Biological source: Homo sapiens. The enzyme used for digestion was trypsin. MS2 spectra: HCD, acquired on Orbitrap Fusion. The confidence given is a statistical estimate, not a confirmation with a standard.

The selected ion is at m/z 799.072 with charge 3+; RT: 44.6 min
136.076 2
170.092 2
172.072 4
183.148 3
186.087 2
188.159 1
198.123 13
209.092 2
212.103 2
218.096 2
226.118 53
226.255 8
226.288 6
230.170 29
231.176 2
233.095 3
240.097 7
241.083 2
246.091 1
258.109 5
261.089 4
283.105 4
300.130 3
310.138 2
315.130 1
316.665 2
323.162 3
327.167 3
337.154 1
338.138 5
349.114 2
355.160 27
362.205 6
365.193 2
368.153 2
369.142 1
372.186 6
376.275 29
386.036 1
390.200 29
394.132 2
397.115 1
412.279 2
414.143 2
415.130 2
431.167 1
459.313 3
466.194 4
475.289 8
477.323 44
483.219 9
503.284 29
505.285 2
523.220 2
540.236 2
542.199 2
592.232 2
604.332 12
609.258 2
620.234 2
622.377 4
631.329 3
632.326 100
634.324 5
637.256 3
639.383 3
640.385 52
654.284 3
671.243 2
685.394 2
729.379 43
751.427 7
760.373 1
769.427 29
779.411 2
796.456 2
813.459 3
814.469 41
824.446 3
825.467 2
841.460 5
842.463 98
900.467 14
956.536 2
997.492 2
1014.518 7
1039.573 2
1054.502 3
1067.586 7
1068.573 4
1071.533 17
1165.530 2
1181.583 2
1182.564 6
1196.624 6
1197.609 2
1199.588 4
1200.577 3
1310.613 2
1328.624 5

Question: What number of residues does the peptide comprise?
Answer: Peptide length = 16 residues.

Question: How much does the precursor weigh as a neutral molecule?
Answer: 2394.194 Da, found by subtracting 1.00728 from the m/z and multiplying the difference by 3.

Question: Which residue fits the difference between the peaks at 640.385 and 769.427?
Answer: The difference is 129.042, which corresponds to glutamate (E), residue mass 129.043.

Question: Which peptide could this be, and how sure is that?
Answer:
1. [TMT6plex]-C[Carbamidomethyl]LEPLPQEQGNMEYTK[TMT6plex], probability 99%

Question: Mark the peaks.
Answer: Imm-Y 136.076 | int GN 172.072 | int QG 186.087 | int PQ-CO 198.123 | int NM-CO 218.096 | int PQ 226.118 | whole tag 230.170 | int ME-CO 233.095 | int QE-H2O 240.097 | int NM 246.091 | int QE 258.109 | int ME 261.089 | int QGN 300.130 | int EQG 315.130 | int PQE 355.160 | a1 362.205 | y1 376.275 | b1 390.200 | int QGNM 431.167 | y2-H2O 459.313 | a2 475.289 | y2 477.323 | int PQEQ 483.219 | b2 503.284 | a3 604.332 | y3-H2O 622.377 | b3 632.326 | y3 640.385 | int PQEQGN 654.284 | b4 729.379 | y4 769.427 | a5 814.469 | b5-H2O 824.446 | b5 842.463 | y5 900.467 | y6-NH3 997.492 | y6 1014.518 | y7-NH3 1054.502 | y7 1071.533 | y8-H2O 1181.583 | y8-NH3 1182.564 | b8 1196.624 | y8 1199.588 | y9-H2O 1310.613 | y9 1328.624